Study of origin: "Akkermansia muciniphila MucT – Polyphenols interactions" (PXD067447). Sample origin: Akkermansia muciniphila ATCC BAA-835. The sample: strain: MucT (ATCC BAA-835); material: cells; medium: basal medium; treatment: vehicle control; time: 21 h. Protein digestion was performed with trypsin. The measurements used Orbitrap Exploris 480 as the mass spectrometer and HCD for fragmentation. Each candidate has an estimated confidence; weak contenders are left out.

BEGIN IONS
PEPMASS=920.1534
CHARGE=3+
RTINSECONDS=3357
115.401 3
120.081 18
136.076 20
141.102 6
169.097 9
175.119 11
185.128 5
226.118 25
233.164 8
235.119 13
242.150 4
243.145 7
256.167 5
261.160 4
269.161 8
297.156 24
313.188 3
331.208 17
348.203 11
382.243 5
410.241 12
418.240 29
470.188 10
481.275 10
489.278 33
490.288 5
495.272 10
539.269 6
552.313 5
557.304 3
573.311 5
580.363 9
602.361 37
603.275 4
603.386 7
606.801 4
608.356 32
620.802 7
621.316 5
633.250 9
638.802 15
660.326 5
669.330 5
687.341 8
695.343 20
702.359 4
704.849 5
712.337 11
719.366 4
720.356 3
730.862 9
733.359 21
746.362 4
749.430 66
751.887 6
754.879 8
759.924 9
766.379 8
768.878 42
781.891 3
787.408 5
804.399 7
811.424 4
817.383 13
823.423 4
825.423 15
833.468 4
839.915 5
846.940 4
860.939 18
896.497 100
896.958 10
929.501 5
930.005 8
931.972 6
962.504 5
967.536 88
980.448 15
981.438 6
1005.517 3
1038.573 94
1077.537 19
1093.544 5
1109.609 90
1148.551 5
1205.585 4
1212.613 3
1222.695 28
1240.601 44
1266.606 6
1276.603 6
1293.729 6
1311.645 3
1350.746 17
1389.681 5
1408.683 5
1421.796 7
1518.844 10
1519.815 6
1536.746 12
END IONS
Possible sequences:
* FLPHIPQEDYPAGALAAAFFIASGVR (prob. 99%)
Formula: C131H192N32O34 | Calculated monoisotopic mass: 2757.4279 Da | Precursor mass error: +3.8 ppm | Explained intensity: 80% | Bonds covered: 21 of 25 | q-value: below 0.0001 | Order not fixed by the main ion series: F1-L2, P3-H4, P6-Q7, G24-V25
Ions assigned: 175.119 = y_1+ | 331.208 = y_3+ | 418.240 = y_4+ | 489.278 = y_5+ | 602.361 = y_6+ | 749.430 = y_7+ | 896.497 = y_8+ | 967.536 = y_9+ | 1038.573 = y_10+ | 1109.609 = y_11+ | 1222.695 = y_12+ | 1293.729 = y_13+ | 1350.746 = y_14+ | 1421.796 = y_15+ | 1518.844 = y_16+ | 759.924 = y_16++ | 261.160 = b_2+ | 495.272 = b_4+ | 608.356 = b_5+ | 833.468 = b_7+ | 962.504 = b_8+ | 1077.537 = b_9+ | 539.269 = b_9++ | 1240.601 = b_10+ | 620.802 = b_10++ | 669.330 = b_11++ | 1408.683 = b_12+ | 704.849 = b_12++ | 733.359 = b_13++ | 1536.746 = b_14+ | 768.878 = b_14++ | 825.423 = b_15++ | 860.939 = b_16++ | 931.972 = b_18++ | 1005.517 = b_19++ | 660.326 = b_11-H2O++ | 233.164 = a_2+ | 580.363 = a_5+ | 141.102 = int. PA-CO | 169.097 = int. PA | 185.128 = int. AL | 226.118 = int. PQ | 235.119 = int. PH | 242.150 = int. GAL | 256.167 = int. ALA | 297.156 = int. PAGA | 313.188 = int. AGAL | 348.203 = int. LPH | 410.241 = int. PAGAL | 470.188 = int. PQED | 481.275 = int. PAGALA | 573.311 = int. PHIPQ | 633.250 = int. PQEDY | 702.359 = int. PHIPQE | 120.081 = Imm-F | 136.076 = Imm-Y